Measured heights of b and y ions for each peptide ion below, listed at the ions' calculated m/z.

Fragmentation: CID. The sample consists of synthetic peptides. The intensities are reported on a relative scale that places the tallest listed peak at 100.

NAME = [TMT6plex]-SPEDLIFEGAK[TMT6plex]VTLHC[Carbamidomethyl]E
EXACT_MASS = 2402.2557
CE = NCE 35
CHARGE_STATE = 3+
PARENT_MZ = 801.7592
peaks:
308.091  9 <y(2)>
317.202  5 <b(1)>
445.150  25 <y(3)>
543.298  3 <b(3)>
558.234  12 <y(4)>
593.826  3 <y(8)²⁺>
622.337  13 <y(9)²⁺>
658.325  33 <b(4)>
659.282  23 <y(5)>
686.858  8 <y(10)²⁺>
758.350  24 <y(6)>
760.392  9 <y(11)²⁺>
771.409  29 <b(5)>
816.935  2 <y(12)²⁺>
823.464  25 <b(11)²⁺>
873.477  69 <y(13)²⁺>
884.493  26 <b(6)>
923.522  67 <b(13)²⁺>
930.990  3 <y(14)²⁺>
980.064  100 <b(14)²⁺>
995.511  2 <y(15)²⁺>
1031.561  7 <b(7)>
1044.038  14 <y(16)²⁺>
1048.593  30 <b(15)²⁺>
1115.608  13 <y(7)>
1128.609  2 <b(16)²⁺>
1160.604  11 <b(8)>
1186.645  1 <y(8)>
1217.625  2 <b(9)>
1243.667  8 <y(9)>
1288.662  2 <b(10)>
1372.709  3 <y(10)>
1519.778  3 <y(11)>

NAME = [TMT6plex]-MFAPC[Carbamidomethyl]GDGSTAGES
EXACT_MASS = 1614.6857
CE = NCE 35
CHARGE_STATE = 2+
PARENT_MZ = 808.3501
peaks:
292.114  3 <y(3)>
361.211  4 <b(1)>
363.151  3 <y(4)>
464.199  5 <y(5)>
508.279  19 <b(2)>
551.231  3 <y(6)>
579.316  100 <b(3)>
608.252  4 <y(7)>
676.369  3 <b(4)>
723.279  2 <y(8)>
780.301  11 <y(9)>
836.400  15 <b(5)>
893.421  4 <b(6)>
1008.448  12 <b(7)>
1037.384  65 <y(11)>
1065.469  7 <b(8)>
1108.421  15 <y(12)>
1152.502  18 <b(9)>
1253.549  19 <b(10)>
1255.490  3 <y(13)>
1324.586  24 <b(11)>
1381.608  5 <b(12)>

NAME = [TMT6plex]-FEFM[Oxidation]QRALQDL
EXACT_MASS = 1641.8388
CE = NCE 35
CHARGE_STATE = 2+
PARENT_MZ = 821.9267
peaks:
375.187  1 <y(3)>
377.239  6 <b(1)>
506.281  14 <b(2)>
542.776  3 <b(6)²⁺>
559.309  1 <y(5)>
578.295  5 <b(7)²⁺>
634.837  3 <b(8)²⁺>
653.350  7 <b(3)>
698.866  23 <b(9)²⁺>
715.410  5 <y(6)>
756.379  100 <b(10)²⁺>
800.385  8 <b(4)>
843.468  3 <y(7)>
928.444  2 <b(5)>
990.504  2 <y(8)>
1084.545  1 <b(6)>
1137.572  7 <y(9)>
1266.615  3 <y(10)>
1268.666  2 <b(8)>

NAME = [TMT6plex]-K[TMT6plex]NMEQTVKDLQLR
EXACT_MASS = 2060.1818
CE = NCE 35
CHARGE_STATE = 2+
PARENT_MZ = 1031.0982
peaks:
288.203  2 <y(2)>
386.737  1 <y(6)²⁺>
486.795  2 <y(8)²⁺>
529.346  10 <y(4)>
587.428  2 <b(1)>
615.346  5 <y(10)²⁺>
644.373  20 <y(5)>
645.368  77 <b(7)²⁺>
680.866  1 <y(11)²⁺>
701.471  10 <b(2)>
709.416  6 <b(8)²⁺>
766.929  60 <b(9)²⁺>
772.468  59 <y(6)>
832.512  4 <b(3)>
871.536  1 <y(7)>
887.500  6 <b(11)²⁺>
944.042  4 <b(12)²⁺>
972.584  4 <y(8)>
1190.660  1 <b(6)>
1289.729  100 <b(7)>
1417.824  6 <b(8)>
1532.851  9 <b(9)>
1887.077  8 <b(12)>

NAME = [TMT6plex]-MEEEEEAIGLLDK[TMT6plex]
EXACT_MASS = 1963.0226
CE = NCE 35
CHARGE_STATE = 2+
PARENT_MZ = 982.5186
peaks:
361.211  1 <b(1)>
376.276  77 <y(1)>
444.292  4 <y(6)²⁺>
490.253  21 <b(2)>
491.303  19 <y(2)>
544.332  3 <y(8)²⁺>
604.387  20 <y(3)>
608.853  2 <y(9)²⁺>
619.296  14 <b(3)>
673.374  3 <y(10)²⁺>
717.471  9 <y(4)>
748.339  15 <b(4)>
774.492  48 <y(5)>
802.417  6 <y(12)²⁺>
877.381  44 <b(5)>
887.576  26 <y(6)>
958.613  39 <y(7)>
1006.424  35 <b(6)>
1077.461  38 <b(7)>
1087.656  14 <y(8)>
1190.545  41 <b(8)>
1216.699  26 <y(9)>
1247.566  22 <b(9)>
1345.741  20 <y(10)>
1360.650  21 <b(10)>
1473.734  12 <b(11)>
1474.784  10 <y(11)>
1588.761  100 <b(12)>
1603.826  3 <y(12)>

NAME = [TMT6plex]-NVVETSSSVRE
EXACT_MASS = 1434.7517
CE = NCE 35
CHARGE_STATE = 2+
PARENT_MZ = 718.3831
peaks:
289.151  7 <y(5)²⁺>
304.162  5 <y(2)>
344.213  54 <b(1)>
403.230  7 <y(3)>
443.282  56 <b(2)>
490.262  10 <y(4)>
542.350  49 <b(3)>
546.780  15 <y(10)²⁺>
577.294  10 <y(5)>
644.857  100 <b(10)²⁺>
664.326  22 <y(6)>
671.393  83 <b(4)>
765.374  61 <y(7)>
772.440  17 <b(5)>
859.472  12 <b(6)>
894.416  39 <y(8)>
946.504  12 <b(7)>
993.485  83 <y(9)>
1033.536  7 <b(8)>
1092.553  34 <y(10)>
1132.605  7 <b(9)>

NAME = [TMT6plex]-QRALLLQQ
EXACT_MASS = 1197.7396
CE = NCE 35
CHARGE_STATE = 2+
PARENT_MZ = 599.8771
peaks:
275.135  4 <y(2)>
349.729  5 <b(4)²⁺>
358.229  5 <b(1)>
388.219  3 <y(3)>
406.271  17 <b(5)²⁺>
462.813  26 <b(6)²⁺>
501.303  3 <y(4)>
514.330  7 <b(2)>
526.843  100 <b(7)²⁺>
585.367  9 <b(3)>
698.451  10 <b(4)>
811.535  23 <b(5)>
841.525  6 <y(7)>
924.619  35 <b(6)>
1052.678  19 <b(7)>

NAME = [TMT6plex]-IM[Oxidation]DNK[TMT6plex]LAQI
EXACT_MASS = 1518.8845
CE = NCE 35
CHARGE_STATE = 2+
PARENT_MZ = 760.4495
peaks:
331.198  14 <y(3)>
343.254  14 <b(1)>
444.282  7 <y(4)>
538.812  14 <b(5)²⁺>
595.354  29 <b(6)²⁺>
605.317  57 <b(3)>
630.873  71 <b(7)²⁺>
694.902  100 <b(8)²⁺>
719.360  36 <b(4)>
915.582  86 <y(6)>
1177.645  7 <y(8)>

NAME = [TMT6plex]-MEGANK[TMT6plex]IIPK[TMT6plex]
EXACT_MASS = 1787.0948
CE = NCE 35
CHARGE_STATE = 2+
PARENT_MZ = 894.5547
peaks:
361.211  5 <b(1)>
473.328  4 <y(2)>
490.253  12 <b(2)>
528.881  15 <y(5)²⁺>
545.310  6 <b(6)²⁺>
547.275  7 <b(3)>
585.902  6 <y(6)²⁺>
586.413  100 <y(3)>
601.852  10 <b(7)²⁺>
618.312  5 <b(4)>
621.421  7 <y(7)²⁺>
649.932  29 <y(8)²⁺>
658.394  1 <b(8)²⁺>
699.497  17 <y(4)>
714.453  8 <y(9)²⁺>
732.355  7 <b(5)>
1056.755  4 <y(5)>
1089.613  36 <b(6)>
1170.797  6 <y(6)>
1202.697  76 <b(7)>
1241.835  9 <y(7)>
1298.856  12 <y(8)>
1427.899  5 <y(9)>

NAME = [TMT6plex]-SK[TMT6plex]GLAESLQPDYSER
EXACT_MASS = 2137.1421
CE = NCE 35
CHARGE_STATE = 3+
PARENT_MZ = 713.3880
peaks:
304.162  3 <y(2)>
317.202  2 <b(1)>
337.734  2 <b(2)²⁺>
366.244  1 <b(3)²⁺>
383.672  3 <y(6)²⁺>
391.194  3 <y(3)>
422.786  12 <b(4)²⁺>
458.305  8 <b(5)²⁺>
522.826  35 <b(6)²⁺>
547.759  1 <y(9)²⁺>
554.257  55 <y(4)>
566.342  30 <b(7)²⁺>
612.281  5 <y(10)²⁺>
622.884  24 <b(8)²⁺>
647.799  2 <y(11)²⁺>
669.284  18 <y(5)>
674.460  3 <b(2)>
686.914  100 <b(9)²⁺>
731.482  3 <b(3)>
732.852  2 <y(13)²⁺>
735.440  2 <b(10)²⁺>
766.337  47 <y(6)>
792.953  58 <b(11)²⁺>
844.566  2 <b(4)>
874.485  8 <b(12)²⁺>
894.395  11 <y(7)>
911.481  5 <y(14)²⁺>
915.603  3 <b(5)>
918.001  60 <b(13)²⁺>
982.522  42 <b(14)²⁺>
1007.479  7 <y(8)>
1044.645  5 <b(6)>
1094.511  8 <y(9)>
1131.677  3 <b(7)>
1223.554  4 <y(10)>
1244.761  2 <b(8)>
1294.591  3 <y(11)>
1372.820  4 <b(9)>

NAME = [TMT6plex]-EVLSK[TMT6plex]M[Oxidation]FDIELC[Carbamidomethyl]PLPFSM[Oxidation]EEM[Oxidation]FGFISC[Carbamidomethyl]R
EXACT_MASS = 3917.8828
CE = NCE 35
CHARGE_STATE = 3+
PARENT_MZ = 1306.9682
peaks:
422.182  12 <y(3)>
443.716  6 <y(7)²⁺>
458.281  6 <b(2)>
508.331  9 <b(5)²⁺>
535.266  6 <y(4)>
571.365  6 <b(3)>
581.755  3 <y(9)²⁺>
655.383  6 <b(7)²⁺>
658.397  3 <b(4)>
682.334  9 <y(5)>
712.897  35 <b(8)²⁺>
739.356  12 <y(6)>
763.310  6 <y(12)²⁺>
769.439  18 <b(9)²⁺>
833.960  29 <b(10)²⁺>
836.844  3 <y(13)²⁺>
885.370  35 <y(14)²⁺>
886.424  26 <y(7)>
890.502  32 <b(11)²⁺>
941.912  18 <y(15)²⁺>
970.517  53 <b(12)²⁺>
990.439  35 <y(16)²⁺>
1015.655  12 <b(5)>
1019.044  12 <b(13)²⁺>
1033.459  12 <y(8)>
1070.454  24 <y(17)²⁺>
1075.586  100 <b(14)²⁺>
1124.112  18 <b(15)²⁺>
1126.996  21 <y(18)²⁺>
1162.502  21 <y(9)>
1191.517  18 <y(19)²⁺>
1197.646  26 <b(16)²⁺>
1241.162  29 <b(17)²⁺>
1248.059  15 <y(20)²⁺>
1291.545  21 <y(10)>
1314.680  6 <b(18)²⁺>
1379.107  6 <y(22)²⁺>
1379.201  26 <b(19)²⁺>
1424.786  15 <b(8)>
1438.580  9 <y(11)>
1452.625  6 <y(23)²⁺>
1517.240  12 <b(21)²⁺>
1525.612  24 <y(12)>
1537.870  18 <b(9)>
1590.775  21 <b(22)²⁺>
1619.285  15 <b(23)²⁺>
1631.254  6 <y(24)²⁺>
1666.913  21 <b(10)>
1672.680  9 <y(13)>
1692.819  32 <b(24)²⁺>
1731.312  12 <y(26)²⁺>
1749.361  15 <b(25)²⁺>
1769.733  88 <y(14)>
1779.997  26 <b(11)>
1780.846  15 <y(27)²⁺>
1792.878  9 <b(26)²⁺>
1872.893  6 <b(27)²⁺>
1882.817  9 <y(15)>
1940.027  21 <b(12)>
1979.870  26 <y(16)>